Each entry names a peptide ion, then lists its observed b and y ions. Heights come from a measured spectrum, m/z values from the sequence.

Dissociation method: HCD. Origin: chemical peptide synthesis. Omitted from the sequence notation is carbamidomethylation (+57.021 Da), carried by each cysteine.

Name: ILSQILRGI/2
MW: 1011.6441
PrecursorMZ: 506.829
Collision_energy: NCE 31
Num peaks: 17
132.102 1 y1+
189.123 1 y2+
227.175 26 b2+
314.207 3 b3+
345.224 6 y3+
350.229 1 y6++
393.745 3 y7++
441.282 5 b8++
442.266 3 b4+
450.287 2 y8++
458.309 16 y4+
555.350 2 b5+
571.393 19 y5+
699.451 12 y6+
786.483 100 y7+
881.557 2 b8+
899.567 16 y8+

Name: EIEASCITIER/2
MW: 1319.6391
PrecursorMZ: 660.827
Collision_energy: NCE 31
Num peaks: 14
175.119 20 y1+
243.134 27 b2+
304.162 17 y2+
372.177 8 b3+
396.208 4 y6++
417.246 15 y3+
439.724 1 y7++
443.214 1 b4+
518.293 70 y4+
631.377 38 y5+
791.408 45 y6+
878.440 100 y7+
949.477 75 y8+
1078.520 91 y9+

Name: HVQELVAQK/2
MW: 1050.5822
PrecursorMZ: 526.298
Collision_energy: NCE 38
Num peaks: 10
147.113 69 y1+
237.135 100 b2+
275.171 18 y2+
346.208 48 y3+
494.236 70 b4+
607.320 64 b5+
706.388 54 b6+
777.425 18 b7+
815.462 27 y7+
914.531 16 y8+